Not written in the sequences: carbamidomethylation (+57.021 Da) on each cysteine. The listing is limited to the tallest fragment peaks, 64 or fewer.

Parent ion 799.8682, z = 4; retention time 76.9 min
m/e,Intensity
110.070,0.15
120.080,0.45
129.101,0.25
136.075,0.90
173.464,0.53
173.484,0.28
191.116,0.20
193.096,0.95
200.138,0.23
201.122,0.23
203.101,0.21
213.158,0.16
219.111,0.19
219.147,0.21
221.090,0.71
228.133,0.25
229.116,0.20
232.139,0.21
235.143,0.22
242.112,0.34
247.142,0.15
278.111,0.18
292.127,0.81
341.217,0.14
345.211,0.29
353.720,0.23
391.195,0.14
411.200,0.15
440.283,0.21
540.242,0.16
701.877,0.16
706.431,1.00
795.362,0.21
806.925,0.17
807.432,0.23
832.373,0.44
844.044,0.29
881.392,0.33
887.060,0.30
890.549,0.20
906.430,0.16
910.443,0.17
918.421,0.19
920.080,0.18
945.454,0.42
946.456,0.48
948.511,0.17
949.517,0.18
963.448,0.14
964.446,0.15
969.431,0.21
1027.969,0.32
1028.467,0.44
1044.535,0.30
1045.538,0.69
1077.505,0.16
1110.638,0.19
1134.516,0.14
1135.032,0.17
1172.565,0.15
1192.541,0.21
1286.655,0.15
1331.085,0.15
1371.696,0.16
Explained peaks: 232.14: y2 +GR; 918.42: y8; 963.45: y17(2+); 1027.97: y18(2+) +E; 1077.51: y19(2+) +V; 1134.52: y20(2+) +N; 844.04: y22(3+) +FD; 887.06: y23(3+) +E; 920.08: y24(3+) +V; 221.09: b2 +GY; 292.13: b3 +A; 193.10: a2; 795.36: precursor-18(4+); 110.07: H immonium; 120.08: F immonium; 136.08: Y immonium; 1028.47: y18(2+) M+1
Proposed sequence: GYAFVEFDNVEDAKEALENHNNTDIEGR [high]
Modified residues: none
Elemental formula: C137H202N38O51
Calculated monoisotopic mass: 3195.4381 Da
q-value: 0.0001

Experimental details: The sample is from Labeo rohita. Enzymatic digestion was performed using trypsin. Instrument used: Orbitrap Fusion. Fragmentation used: HCD.